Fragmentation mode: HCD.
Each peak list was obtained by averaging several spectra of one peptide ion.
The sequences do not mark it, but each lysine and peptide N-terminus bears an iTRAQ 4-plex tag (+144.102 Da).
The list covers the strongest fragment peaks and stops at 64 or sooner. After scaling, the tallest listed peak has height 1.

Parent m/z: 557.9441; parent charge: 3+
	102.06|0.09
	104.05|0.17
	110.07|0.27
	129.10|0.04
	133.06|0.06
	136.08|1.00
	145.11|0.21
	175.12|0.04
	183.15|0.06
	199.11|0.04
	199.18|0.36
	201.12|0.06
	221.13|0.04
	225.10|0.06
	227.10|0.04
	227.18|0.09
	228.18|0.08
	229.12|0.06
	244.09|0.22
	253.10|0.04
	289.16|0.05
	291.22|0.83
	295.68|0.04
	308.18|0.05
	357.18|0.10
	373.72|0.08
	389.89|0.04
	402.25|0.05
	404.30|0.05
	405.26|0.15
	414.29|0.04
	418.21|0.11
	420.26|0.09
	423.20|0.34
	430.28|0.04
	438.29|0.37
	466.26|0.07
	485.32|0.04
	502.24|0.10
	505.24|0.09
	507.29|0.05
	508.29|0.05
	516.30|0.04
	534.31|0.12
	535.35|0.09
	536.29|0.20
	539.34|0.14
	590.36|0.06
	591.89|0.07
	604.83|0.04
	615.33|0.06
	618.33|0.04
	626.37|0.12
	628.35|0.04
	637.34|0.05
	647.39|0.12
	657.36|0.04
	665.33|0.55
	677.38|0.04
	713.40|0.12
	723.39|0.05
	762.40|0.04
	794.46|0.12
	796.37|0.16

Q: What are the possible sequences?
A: YDIEMYSSTFK, 0.99

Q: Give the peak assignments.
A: 291.22 = y1, 438.29 = y2, 539.34 = y3, 626.37 = y4, 713.40 = y5, 308.18 = b1, 423.20 = b2, 536.29 = b3, 665.33 = b4, 796.37 = b5, 508.29 = a3, 637.34 = a4, 201.12 = internal DI-CO, 229.12 = internal DI, 102.06 = imm(E), 104.05 = imm(M), 136.08 = imm(Y), 145.11 = tag ion

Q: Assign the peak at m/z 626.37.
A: Ion: y4. m/z: 626.37. Corresponds to the last 4 residues (STFK), charge 1+.

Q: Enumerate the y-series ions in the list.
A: y1, y2, y3, y4 and y5.

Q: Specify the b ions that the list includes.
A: b1, b2, b3, b4 and b5.